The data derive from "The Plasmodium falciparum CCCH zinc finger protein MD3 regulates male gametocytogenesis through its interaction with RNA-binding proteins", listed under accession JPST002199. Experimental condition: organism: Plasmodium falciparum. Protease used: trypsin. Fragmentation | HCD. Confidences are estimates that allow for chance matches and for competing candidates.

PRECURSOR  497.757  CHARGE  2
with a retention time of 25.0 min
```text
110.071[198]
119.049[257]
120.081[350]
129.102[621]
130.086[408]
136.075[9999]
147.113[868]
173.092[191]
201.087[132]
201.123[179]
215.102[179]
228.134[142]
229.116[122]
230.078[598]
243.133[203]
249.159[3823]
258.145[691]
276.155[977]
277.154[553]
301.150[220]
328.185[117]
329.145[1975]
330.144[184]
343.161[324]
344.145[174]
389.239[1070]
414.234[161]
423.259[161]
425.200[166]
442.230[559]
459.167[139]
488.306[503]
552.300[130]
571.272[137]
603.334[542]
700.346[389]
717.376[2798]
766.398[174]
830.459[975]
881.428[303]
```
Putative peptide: IDDVEYIK
Probability correct: 0.99
Modified residues: none
Formula: C45H71N9O16
Theoretical neutral mass: 993.5019 Da
Share of listed intensity explained: 56%
Bonds covered: 6 of 7
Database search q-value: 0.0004
Order not fixed by the main ion series: Y6-I7
Fragment ions: 147.11 -> y1; 423.26 -> y3; 552.30 -> y4; 766.40 -> y6; 881.43 -> y7; 229.12 -> b2; 344.15 -> b3; 129.10 -> y1-H2O; 130.09 -> y1-NH3; 425.20 -> b4-H2O; 201.12 -> a2; 215.10 -> internal DV; 249.16 -> internal YI-CO; 277.15 -> internal YI; 136.08 -> imm Y